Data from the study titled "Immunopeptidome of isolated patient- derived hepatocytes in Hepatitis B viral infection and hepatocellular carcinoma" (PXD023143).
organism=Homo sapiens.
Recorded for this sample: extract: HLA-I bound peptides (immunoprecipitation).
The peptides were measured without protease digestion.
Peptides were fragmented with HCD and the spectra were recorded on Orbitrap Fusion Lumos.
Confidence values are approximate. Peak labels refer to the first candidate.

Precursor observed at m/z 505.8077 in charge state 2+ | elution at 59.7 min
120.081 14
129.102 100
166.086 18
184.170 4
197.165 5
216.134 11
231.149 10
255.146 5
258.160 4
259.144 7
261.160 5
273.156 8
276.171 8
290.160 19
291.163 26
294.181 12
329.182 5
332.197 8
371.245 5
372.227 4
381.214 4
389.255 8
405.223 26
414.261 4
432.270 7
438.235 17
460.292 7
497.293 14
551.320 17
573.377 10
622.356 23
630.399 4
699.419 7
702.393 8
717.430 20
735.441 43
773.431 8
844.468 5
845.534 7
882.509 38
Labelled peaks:
166.086 → y1
294.181 → y2
381.214 → y3
438.235 → y4
551.320 → y5
622.356 → y6
735.441 → y7
882.509 → y8
276.171 → b2
389.255 → b3
460.292 → b4
573.377 → b5
630.399 → b6
717.430 → b7
258.160 → b2-H2O
259.144 → b2-NH3
371.245 → b3-H2O
372.227 → b3-NH3
699.419 → b7-H2O
414.261 → b8-H2O++
497.293 → parent-NH3++
216.134 → internal-SK
255.146 → internal-GSK-H2O
261.160 → internal-FL
273.156 → internal-GSK
329.182 → internal-ALGS
332.197 → internal-FLA
120.081 → immonium F
Possible identities:
1. KFLALGSKF: firm, 99%
Chemical formula: C50H79N11O11 | Theoretical neutral mass: 1009.5961 Da | Share of listed intensity explained: 59% | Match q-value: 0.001 | Protein's organism: Homo sapiens